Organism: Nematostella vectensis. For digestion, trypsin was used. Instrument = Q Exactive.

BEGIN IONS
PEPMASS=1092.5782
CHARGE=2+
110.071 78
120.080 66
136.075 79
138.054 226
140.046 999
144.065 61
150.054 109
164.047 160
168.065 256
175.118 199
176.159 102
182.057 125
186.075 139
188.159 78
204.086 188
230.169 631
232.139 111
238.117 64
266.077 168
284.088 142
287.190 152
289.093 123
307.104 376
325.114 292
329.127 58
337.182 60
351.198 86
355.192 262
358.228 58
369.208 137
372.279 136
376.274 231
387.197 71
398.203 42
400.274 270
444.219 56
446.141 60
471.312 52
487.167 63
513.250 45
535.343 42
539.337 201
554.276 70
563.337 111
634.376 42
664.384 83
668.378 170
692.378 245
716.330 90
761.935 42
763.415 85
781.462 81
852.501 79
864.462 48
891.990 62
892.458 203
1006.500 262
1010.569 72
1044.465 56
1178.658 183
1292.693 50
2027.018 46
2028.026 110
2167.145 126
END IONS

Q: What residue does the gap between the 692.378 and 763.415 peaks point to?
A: Taking the difference yields 71.037, in agreement with alanine (A), residue mass 71.037.

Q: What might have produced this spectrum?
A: (+229.16)-GIYEAENPASAAIEYK(+229.16) (confidence 99%)

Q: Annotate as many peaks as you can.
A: 376.27 y1 +K(+229.16) | 539.34 y2 +Y | 668.38 y3 +E | 781.46 y4 +I | 852.50 y5 +A | 1010.57 y7 +SA | 1178.66 y9 +PA | 1292.69 y10 +N | 287.19 b1 +(+229.16)-G | 400.27 b2 +I | 563.34 b3 +Y | 692.38 b4 +E | 763.42 b5 +A | 892.46 b6 +E | 1006.50 b7 +N | 372.28 a2 | 535.34 a3 | 664.38 a4 | 864.46 a6 | 398.20 int(PASAA) | 136.08 immonium Y | 230.17 tag ion

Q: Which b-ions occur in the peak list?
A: b1, b2, b3, b4, b5, b6 and b7.

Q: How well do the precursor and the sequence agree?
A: Using the theoretical m/z of 1092.5831, one obtains an error of -4.5 ppm.